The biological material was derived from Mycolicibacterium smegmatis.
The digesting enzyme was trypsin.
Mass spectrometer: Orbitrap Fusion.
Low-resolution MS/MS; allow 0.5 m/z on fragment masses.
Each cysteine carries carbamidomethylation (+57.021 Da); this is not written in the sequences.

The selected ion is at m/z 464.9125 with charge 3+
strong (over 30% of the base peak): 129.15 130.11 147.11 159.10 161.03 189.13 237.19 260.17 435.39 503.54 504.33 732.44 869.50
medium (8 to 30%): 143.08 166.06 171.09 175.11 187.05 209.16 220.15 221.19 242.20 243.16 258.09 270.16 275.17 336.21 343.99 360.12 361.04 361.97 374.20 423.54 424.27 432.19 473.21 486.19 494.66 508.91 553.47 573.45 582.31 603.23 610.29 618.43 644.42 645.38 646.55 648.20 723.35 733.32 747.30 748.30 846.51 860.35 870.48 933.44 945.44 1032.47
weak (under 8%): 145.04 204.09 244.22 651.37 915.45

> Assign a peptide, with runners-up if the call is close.
TSVVHHNDSGVLK [almost certain]

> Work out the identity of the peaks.
y1+ +K 147.11 | y6+ 618.43 | y7+ +N 732.44 | y8+ +H 869.50 | y8++ 435.39 | y10++ +VH 553.47 | y12++ +SV 646.55 | b2+ +TS 189.13 | y1-H2O+ 129.15 | y2-H2O+ 242.20 | b2-H2O+ 171.09 | b3-H2O+ 270.16 | b10-H2O++ 508.91 | a2+ 161.03 | y2+ or a3+ 260.17 | y5+ or y9++ 503.54 | y7+ isotope 733.32 | y8+ isotope 870.48

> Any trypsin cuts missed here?
No missed sites.

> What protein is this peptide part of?
Anthranilate synthase component II trpG (trpG, I7FCA3), residues 111 to 123.